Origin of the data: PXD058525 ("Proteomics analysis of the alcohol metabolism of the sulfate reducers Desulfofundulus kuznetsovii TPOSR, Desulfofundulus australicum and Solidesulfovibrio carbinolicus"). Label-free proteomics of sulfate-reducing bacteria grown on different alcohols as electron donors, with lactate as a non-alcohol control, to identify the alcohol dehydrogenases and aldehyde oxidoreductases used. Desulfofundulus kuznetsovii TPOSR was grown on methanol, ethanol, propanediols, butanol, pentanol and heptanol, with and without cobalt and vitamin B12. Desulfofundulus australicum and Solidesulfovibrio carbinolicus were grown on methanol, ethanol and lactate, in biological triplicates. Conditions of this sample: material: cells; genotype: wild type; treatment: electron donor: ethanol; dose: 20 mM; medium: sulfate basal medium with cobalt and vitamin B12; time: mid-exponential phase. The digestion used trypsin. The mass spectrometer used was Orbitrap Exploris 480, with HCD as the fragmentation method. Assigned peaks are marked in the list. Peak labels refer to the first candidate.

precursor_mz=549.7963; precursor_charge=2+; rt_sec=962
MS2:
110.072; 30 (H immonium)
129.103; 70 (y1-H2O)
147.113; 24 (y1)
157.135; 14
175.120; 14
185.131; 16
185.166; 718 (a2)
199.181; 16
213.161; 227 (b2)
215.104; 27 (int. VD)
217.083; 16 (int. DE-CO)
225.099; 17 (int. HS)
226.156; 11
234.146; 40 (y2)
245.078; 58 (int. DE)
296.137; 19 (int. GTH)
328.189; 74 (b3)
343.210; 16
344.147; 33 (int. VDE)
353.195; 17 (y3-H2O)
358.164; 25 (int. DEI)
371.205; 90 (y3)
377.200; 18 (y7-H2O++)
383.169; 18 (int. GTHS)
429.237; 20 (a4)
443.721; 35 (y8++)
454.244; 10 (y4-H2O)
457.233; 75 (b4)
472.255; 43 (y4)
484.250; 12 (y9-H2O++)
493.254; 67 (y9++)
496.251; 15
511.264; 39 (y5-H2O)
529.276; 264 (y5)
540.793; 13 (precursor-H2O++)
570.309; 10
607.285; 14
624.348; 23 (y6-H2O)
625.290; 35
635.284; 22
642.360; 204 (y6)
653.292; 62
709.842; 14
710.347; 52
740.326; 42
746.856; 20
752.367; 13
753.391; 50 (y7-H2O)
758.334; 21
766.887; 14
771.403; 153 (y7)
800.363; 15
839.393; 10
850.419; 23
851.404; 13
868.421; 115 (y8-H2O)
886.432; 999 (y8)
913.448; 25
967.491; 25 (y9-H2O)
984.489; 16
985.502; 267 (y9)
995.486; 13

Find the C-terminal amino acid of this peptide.
K, lysine.

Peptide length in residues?
10 residues long.

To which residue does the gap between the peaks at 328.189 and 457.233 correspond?
Difference 129.044, in line with glutamate (E) (residue mass 129.043).

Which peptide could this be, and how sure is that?
1. IVDEIGTHSK, almost certain, 99%

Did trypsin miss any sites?
Zero.